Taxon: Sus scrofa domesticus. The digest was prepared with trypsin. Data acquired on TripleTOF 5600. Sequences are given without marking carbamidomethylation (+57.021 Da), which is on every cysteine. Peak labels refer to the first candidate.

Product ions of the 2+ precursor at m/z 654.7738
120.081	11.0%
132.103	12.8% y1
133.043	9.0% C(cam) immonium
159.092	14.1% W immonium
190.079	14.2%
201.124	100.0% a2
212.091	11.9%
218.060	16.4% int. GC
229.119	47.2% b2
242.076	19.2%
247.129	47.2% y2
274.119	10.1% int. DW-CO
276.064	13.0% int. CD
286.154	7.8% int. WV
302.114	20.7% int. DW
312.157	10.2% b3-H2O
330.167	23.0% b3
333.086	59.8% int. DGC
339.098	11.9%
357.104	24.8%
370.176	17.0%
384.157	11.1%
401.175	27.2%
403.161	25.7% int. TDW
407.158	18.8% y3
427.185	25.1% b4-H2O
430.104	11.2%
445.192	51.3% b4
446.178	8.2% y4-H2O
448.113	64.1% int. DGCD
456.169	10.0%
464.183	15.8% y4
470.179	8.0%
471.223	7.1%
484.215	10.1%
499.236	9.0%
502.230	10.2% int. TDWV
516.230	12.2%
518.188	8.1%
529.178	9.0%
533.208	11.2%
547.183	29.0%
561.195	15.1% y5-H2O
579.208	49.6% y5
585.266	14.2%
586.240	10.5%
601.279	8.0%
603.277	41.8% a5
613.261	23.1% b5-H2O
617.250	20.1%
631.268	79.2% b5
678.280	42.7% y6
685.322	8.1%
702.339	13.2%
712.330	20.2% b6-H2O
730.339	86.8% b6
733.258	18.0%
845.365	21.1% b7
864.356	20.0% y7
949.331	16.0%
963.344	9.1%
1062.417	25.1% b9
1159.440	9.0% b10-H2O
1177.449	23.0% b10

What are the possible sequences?
DLTDWVDGCDL
P(correct): 99%

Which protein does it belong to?
Sperm acrosome membrane-associated protein 3 (A0A8D0SHU0), residues 169 to 179 (other genes whose proteins hold it: 4).

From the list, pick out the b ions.
b2, b3, b4, b5, b6, b7, b9 and b10.